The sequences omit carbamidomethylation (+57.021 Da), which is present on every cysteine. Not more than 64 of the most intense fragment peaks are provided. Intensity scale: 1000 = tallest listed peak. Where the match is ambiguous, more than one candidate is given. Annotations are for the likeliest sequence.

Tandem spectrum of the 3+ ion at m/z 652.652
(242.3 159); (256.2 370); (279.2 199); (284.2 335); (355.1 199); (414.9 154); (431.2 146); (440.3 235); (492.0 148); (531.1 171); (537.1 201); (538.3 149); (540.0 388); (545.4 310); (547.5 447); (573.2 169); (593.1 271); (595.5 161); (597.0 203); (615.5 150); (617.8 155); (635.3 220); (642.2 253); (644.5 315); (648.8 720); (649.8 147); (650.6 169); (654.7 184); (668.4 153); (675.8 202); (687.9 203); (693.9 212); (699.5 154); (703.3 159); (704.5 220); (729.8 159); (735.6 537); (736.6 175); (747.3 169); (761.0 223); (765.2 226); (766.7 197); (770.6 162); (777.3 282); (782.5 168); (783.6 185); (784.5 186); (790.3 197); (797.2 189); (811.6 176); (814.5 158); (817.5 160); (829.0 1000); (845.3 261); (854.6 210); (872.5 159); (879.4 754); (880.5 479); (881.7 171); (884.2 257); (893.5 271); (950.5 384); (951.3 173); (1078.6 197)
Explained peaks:
ion	m/z
y4	537.1
y5 +M	668.4
y6 +N	782.5
y7 +P	879.4
y7^2	440.3
y8 +A	950.5
y9 +K	1078.6
y9^2	540.0
y12^2 +YDI	735.6
b5	765.2
b2-NH3	284.2
b5-H2O	747.3
y7+i	880.5
y8+i	951.3
Plausible peptides:
1. K[Carbamyl]EWYDIKAPNMFNTR | 80%
2. KEWYDIK[Carbamyl]APNMFNTR | 5%
Localization is not certain.
Organism: Caenorhabditis elegans

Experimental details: Sampled organism(s): Caenorhabditis elegans. The sample: strain: N2; genotype: wild type; material: whole worms; time: young adult; extract: amyloid enrichment (water-recovered, NaCl-precipitated insoluble fraction). The proteins underwent trypsin digestion. Setup: Orbitrap Fusion Lumos, HCD. The fragment scans are low resolution (about ±0.5 m/z).